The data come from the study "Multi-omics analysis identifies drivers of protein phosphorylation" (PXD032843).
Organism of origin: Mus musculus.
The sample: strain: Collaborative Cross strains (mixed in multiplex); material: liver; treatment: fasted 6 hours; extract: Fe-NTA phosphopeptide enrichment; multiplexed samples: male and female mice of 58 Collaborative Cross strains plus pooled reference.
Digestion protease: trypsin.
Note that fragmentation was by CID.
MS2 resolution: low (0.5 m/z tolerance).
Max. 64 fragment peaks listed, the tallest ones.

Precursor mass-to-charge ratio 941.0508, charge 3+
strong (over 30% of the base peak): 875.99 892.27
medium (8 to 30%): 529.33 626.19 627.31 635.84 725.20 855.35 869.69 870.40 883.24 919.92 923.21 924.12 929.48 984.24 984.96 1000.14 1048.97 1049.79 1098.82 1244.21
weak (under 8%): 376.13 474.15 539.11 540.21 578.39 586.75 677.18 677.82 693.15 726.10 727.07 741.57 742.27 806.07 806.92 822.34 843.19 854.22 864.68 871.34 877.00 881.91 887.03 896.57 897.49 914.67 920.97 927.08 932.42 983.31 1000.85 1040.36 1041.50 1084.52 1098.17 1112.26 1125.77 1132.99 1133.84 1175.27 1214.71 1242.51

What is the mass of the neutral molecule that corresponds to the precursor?
Multiplying (m/z − 1.00728) by 3 gives a neutral mass of 2820.131 Da.

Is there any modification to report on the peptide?
Affirmative: a TMT 6/10/11-plex tag on the N-terminus, phosphorylation on S6, phosphorylation on T9 and a TMT 6/10/11-plex tag on K18.

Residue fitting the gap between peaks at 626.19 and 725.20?
With a residue mass of 99.07, valine (V) matches the gap of 99.01.

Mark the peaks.
376.13: y1; 626.19: y3; 725.20: y4; 474.15: b2; 635.84: b8^2+; 919.92: b12^2+; 984.24: b13^2+; 1048.97: b14^2+; 1098.82: b15^2+; 529.33: b7-98^2+; 586.75: b8-98^2+; 1000.14: b14-98^2+; 1049.79: b15-98^2+; 855.35: b11^2+ or b5-18; 627.31: y3 M+1; 726.10: y4 M+1

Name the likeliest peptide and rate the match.
[+229.1629]-EDRENS[+79.9663]DDT[+79.9663]EEEEEVSYK[+229.1629]
Confidence in the match: 99%

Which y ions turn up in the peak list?
y1, y3 and y4.

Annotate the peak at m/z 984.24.
The ion b13^2+ gives the peak at m/z 984.24; it corresponds to the first 13 residues (EDRENSDDTEEEE), charge 2+.